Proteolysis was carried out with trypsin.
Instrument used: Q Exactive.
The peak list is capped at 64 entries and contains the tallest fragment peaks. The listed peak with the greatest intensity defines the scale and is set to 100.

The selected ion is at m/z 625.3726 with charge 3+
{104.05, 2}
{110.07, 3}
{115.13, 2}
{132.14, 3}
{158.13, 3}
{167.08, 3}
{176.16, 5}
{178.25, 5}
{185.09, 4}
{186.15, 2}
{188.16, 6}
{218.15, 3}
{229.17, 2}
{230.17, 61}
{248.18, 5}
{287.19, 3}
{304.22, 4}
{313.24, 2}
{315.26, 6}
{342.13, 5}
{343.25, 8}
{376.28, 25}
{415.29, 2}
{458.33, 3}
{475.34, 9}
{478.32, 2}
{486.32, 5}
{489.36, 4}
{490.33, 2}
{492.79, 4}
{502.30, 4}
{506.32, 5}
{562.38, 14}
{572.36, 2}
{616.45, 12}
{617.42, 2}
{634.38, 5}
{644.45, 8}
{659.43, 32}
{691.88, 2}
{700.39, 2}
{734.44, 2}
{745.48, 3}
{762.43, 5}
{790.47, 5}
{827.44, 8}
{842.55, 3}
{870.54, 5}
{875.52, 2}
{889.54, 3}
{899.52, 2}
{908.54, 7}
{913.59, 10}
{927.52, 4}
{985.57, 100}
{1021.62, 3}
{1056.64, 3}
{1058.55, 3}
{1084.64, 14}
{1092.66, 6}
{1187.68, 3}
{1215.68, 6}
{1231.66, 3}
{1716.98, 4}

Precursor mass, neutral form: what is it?
That works out to 1873.096 Da: (m/z − 1.00728) × 3.

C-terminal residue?
Lysine, symbol K.

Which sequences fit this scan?
[TMT6plex]-GK[TMT6plex]PEDVMPSVK[TMT6plex]
Estimated confidence: 99%

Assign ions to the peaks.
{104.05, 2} M immonium
{110.07, 3} ?
{115.13, 2} ?
{132.14, 3} ?
{158.13, 3} ?
{167.08, 3} int(PS-H2O)
{176.16, 5} ?
{178.25, 5} ?
{185.09, 4} int(PS)
{186.15, 2} ?
{188.16, 6} ?
{218.15, 3} ?
{229.17, 2} ?
{230.17, 61} intact tag
{248.18, 5} ?
{287.19, 3} b1
{304.22, 4} ?
{313.24, 2} ?
{315.26, 6} ?
{342.13, 5} int(PED)
{343.25, 8} ?
{376.28, 25} y1
{415.29, 2} ?
{458.33, 3} ?
{475.34, 9} y2
{478.32, 2} ?
{486.32, 5} ?
{489.36, 4} ?
{490.33, 2} ?
{492.79, 4} ?
{502.30, 4} ?
{506.32, 5} ?
{562.38, 14} y3
{572.36, 2} ?
{616.45, 12} a2
{617.42, 2} ?
{634.38, 5} ?
{644.45, 8} b2
{659.43, 32} y4
{691.88, 2} ?
{700.39, 2} b9^2
{734.44, 2} ?
{745.48, 3} ?
{762.43, 5} ?
{790.47, 5} y5
{827.44, 8} ?
{842.55, 3} a4
{870.54, 5} b4
{875.52, 2} ?
{889.54, 3} y6
{899.52, 2} ?
{908.54, 7} ?
{913.59, 10} ?
{927.52, 4} ?
{985.57, 100} b5
{1021.62, 3} ?
{1056.64, 3} a6
{1058.55, 3} ?
{1084.64, 14} b6
{1092.66, 6} ?
{1187.68, 3} a7
{1215.68, 6} b7
{1231.66, 3} ?
{1716.98, 4} ?

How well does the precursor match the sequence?
The m/z should be 625.3723 in theory, so the error is +0.4 ppm.